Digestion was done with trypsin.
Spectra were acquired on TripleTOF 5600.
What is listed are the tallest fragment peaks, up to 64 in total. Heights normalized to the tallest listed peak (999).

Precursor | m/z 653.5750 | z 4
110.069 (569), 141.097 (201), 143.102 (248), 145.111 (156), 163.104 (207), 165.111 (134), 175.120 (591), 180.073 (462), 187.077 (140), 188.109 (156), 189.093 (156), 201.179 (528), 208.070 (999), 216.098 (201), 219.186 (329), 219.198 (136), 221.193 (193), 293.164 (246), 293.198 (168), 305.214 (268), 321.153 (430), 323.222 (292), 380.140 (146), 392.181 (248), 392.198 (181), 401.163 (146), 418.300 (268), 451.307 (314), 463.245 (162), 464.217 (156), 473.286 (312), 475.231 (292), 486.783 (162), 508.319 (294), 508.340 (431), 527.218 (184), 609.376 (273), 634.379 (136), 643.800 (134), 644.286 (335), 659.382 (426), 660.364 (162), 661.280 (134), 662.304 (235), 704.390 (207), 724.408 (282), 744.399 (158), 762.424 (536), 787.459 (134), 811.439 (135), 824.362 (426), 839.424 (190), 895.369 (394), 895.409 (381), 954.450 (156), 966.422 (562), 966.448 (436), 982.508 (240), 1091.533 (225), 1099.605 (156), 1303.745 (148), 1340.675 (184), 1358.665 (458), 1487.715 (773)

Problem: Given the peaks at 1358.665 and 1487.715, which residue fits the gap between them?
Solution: A gap of 129.050 fits glutamate (E), residue mass 129.043.

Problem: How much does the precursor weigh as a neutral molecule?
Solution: Result 2610.271 Da; calc: (m/z − 1.00728) × 4.

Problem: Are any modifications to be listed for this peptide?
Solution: Yes: an iTRAQ 8-plex tag on the N-terminus and an iTRAQ 8-plex tag on K19.

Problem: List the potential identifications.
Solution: (itraq8)-LEQSHTVSGDEVADDDTGK(itraq8)
P(correct): 99%

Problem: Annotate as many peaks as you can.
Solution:
m/z 451.307: y1
m/z 508.340: y2
m/z 609.376: y3
m/z 724.408: y4
m/z 839.424: y5
m/z 954.450: y6
m/z 418.300: b1
m/z 762.424: b4
m/z 1099.605: b7
m/z 1358.665: b10
m/z 1487.715: b11
m/z 744.399: b4-H2O
m/z 982.508: b6-H2O
m/z 1340.675: b10-H2O
m/z 401.163: internal GDEV
m/z 110.069: immonium H

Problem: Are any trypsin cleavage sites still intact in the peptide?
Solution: Missed sites: 0.

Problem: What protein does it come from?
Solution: OTU domain-containing protein (Ahy_B08g093869, A0A444Y752), residues 86 to 104.

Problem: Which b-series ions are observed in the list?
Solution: b1, b4, b7, b10 and b11.